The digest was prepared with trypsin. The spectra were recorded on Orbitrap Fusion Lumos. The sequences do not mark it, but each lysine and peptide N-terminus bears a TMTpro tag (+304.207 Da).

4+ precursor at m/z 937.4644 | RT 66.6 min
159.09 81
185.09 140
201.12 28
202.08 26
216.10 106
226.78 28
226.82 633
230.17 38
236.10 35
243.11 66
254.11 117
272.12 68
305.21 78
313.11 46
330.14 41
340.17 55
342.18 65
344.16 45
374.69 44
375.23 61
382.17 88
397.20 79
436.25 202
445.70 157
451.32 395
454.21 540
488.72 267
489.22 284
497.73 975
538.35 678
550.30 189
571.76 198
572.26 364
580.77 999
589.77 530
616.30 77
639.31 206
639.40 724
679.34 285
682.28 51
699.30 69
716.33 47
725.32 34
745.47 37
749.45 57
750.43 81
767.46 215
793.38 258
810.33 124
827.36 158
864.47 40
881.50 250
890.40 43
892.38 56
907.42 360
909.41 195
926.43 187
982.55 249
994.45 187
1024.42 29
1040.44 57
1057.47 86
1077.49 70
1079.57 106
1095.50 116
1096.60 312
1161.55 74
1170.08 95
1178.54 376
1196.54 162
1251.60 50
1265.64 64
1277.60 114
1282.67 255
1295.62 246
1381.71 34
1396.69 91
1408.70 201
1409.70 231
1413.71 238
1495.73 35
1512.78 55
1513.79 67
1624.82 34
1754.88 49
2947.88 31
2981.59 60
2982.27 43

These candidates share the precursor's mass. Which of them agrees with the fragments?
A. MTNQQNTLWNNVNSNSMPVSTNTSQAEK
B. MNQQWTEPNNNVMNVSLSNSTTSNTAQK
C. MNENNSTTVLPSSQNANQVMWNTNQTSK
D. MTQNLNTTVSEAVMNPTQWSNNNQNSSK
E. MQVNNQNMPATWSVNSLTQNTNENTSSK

MNENNSTTVLPSSQNANQVMWNTNQTSK, choice C.

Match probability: 99%
Fragment assignments: 159.09 [imm W] | 185.09 [internal PS] | 201.12 [internal TV] | 202.08 [internal NS] | 216.10 [internal SQ] | 243.11 [internal QN] | 254.11 [internal PSS-H2O] | 272.12 [internal PSS] | 305.21 [whole tag] | 330.14 [internal SQN] | 342.18 [internal NQV] | 344.16 [internal TNQ] | 375.23 [y4-H2O^2+] | 436.25 [b1] | 451.32 [y1] | 538.35 [y2] | 550.30 [b2] | 639.40 [y3] | 679.34 [b3] | 749.45 [y4-H2O] | 750.43 [y4-NH3] | 767.46 [y4] | 793.38 [b4] | 864.47 [y5-NH3] | 881.50 [y5] | 890.40 [b5-NH3] | 907.42 [b5] | 982.55 [y6] | 994.45 [b6] | 1077.49 [b7-H2O] | 1079.57 [y7-NH3] | 1095.50 [b7] | 1096.60 [y7] | 1161.55 [y18-NH3^2+] | 1170.08 [y18^2+] | 1178.54 [b8-H2O] | 1196.54 [b8] | 1265.64 [y8-NH3] | 1277.60 [b9-H2O] | 1282.67 [y8] | 1295.62 [b9] | 1396.69 [y9-NH3] | 1408.70 [b10] | 1409.70 [b10 M+1] | 1413.71 [y9] | 1495.73 [y10-NH3] | 1512.78 [y10] | 1513.79 [y10 M+1] | 1754.88 [y12]